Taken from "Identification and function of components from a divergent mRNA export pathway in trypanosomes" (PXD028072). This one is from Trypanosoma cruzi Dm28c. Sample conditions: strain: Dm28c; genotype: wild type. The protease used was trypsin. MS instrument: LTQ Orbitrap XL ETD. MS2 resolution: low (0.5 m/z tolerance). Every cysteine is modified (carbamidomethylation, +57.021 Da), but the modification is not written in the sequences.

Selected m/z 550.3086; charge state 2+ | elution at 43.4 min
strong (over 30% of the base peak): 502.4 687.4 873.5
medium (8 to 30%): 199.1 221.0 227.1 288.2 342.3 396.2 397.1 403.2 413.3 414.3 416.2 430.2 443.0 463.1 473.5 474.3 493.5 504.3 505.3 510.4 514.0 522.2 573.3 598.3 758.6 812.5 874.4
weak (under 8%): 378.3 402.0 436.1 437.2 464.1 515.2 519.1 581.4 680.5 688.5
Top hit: ILDANAVDLR
Estimated confidence: very high, 99%
Precursor error: -0.6 ppm; Explained intensity: 60%; Species: Trypanosoma cruzi; Measured neutral mass: 1098.603 Da
Assignments: y2 = 288.2, b3 = 342.3, y3 = 403.2, b4 = 413.3, y8^2+ = 437.2, y4 = 502.4, b5-NH3 = 510.4, y5 = 573.3, b6-NH3 = 581.4, b6 = 598.3, b7-NH3 = 680.5, y6 = 687.4, y6 M+1 = 688.5, y7 = 758.6, b8 = 812.5, y8 = 873.5, y8 M+1 = 874.4